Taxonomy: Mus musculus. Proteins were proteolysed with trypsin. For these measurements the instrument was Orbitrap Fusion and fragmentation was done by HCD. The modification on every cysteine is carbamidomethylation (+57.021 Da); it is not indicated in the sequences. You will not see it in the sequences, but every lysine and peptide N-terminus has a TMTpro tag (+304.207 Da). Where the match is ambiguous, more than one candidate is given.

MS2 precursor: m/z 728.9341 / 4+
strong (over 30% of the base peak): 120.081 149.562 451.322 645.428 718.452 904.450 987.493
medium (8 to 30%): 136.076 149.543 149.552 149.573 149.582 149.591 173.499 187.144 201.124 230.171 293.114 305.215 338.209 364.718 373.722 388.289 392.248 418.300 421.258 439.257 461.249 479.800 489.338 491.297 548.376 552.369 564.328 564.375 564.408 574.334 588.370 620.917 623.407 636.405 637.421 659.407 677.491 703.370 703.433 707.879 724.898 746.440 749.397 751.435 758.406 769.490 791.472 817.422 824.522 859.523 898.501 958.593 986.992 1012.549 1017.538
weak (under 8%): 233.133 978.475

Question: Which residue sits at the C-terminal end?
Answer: Lysine, i.e. K.

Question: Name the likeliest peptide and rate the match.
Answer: SPVASIVYELNPNFKPPK, high, 99%

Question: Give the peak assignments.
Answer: 451.32 is y1 | 548.38 is y2 | 645.43 is y3 | 718.45 is y7²⁺ | 392.25 is b1 | 588.37 is b3 | 659.41 is b4 | 746.44 is b5 | 859.52 is b6 | 958.59 is b7 | 791.47 is int PNFK | 120.08 is imm. F | 136.08 is imm. Y | 305.22 is intact tag

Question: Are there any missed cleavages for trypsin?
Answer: It has none.

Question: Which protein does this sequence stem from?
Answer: Asparagine--tRNA ligase, cytoplasmic (Nars1, Q8BP47), residues 379 to 396.